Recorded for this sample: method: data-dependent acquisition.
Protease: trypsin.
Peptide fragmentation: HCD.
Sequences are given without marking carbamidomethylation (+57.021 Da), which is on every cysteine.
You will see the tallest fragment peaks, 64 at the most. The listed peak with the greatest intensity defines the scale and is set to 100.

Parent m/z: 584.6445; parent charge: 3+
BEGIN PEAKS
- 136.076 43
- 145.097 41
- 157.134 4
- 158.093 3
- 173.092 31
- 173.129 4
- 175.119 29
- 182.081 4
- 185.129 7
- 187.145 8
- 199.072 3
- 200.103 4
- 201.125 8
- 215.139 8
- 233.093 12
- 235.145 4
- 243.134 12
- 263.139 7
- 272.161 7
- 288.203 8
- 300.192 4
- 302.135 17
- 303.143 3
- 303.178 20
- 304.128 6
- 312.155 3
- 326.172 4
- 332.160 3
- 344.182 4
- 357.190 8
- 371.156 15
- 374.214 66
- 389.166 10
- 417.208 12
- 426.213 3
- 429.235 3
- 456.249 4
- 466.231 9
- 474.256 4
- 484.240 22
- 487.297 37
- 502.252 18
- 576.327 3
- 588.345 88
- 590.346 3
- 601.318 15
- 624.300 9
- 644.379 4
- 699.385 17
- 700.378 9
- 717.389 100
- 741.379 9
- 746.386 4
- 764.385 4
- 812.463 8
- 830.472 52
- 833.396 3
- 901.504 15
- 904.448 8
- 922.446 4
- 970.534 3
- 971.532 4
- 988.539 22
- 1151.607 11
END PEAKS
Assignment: TAESIVYSALETLAQR, 99%
Mods: none
Molecular formula: C76H126N20O27
Calculated mass: 1750.9101 Da
Precursor mass error: +0.9 ppm
Explained intensity: 88%
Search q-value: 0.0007
Neutral mass: 1750.912 Da
Specificity: one end was not made by the enzyme
Interpreted peaks:
BEGIN PEAKS
- 136.076 43 (Imm-Y)
- 145.097 41 (a_2)
- 157.134 4 (internal-AL-CO)
- 158.093 3 (y_1-NH3)
- 173.092 31 (b_2)
- 173.129 4 (internal-SI-CO)
- 175.119 29 (y_1)
- 182.081 4 (none)
- 185.129 7 (internal-AL)
- 187.145 8 (internal-TL-CO)
- 199.072 3 (none)
- 200.103 4 (internal-AQ)
- 201.125 8 (internal-SI)
- 215.139 8 (internal-TL)
- 233.093 12 (none)
- 235.145 4 (internal-VY-CO)
- 243.134 12 (internal-LE)
- 263.139 7 (internal-VY)
- 272.161 7 (internal-SAL)
- 288.203 8 (none)
- 300.192 4 (internal-SIV)
- 302.135 17 (b_3)
- 303.143 3 (none)
- 303.178 20 (y_2)
- 304.128 6 (none)
- 312.155 3 (none)
- 326.172 4 (internal-LET-H2O)
- 332.160 3 (none)
- 344.182 4 (internal-LET)
- 357.190 8 (y_3-NH3)
- 371.156 15 (b_4-H2O)
- 374.214 66 (y_3)
- 389.166 10 (b_4)
- 417.208 12 (none)
- 426.213 3 (none)
- 429.235 3 (internal-ESIV)
- 456.249 4 (none)
- 466.231 9 (none)
- 474.256 4 (a_5)
- 484.240 22 (b_5-H2O)
- 487.297 37 (y_4)
- 502.252 18 (b_5)
- 576.327 3 (none)
- 588.345 88 (y_5)
- 590.346 3 (none)
- 601.318 15 (b_6)
- 624.300 9 (none)
- 644.379 4 (none)
- 699.385 17 (y_6-H2O)
- 700.378 9 (none)
- 717.389 100 (y_6)
- 741.379 9 (none)
- 746.386 4 (none)
- 764.385 4 (b_7)
- 812.463 8 (y_7-H2O)
- 830.472 52 (y_7)
- 833.396 3 (b_8-H2O)
- 901.504 15 (y_8)
- 904.448 8 (b_9-H2O)
- 922.446 4 (b_9)
- 970.534 3 (y_9-H2O)
- 971.532 4 (y_9-H2O+i)
- 988.539 22 (y_9)
- 1151.607 11 (y_10)
END PEAKS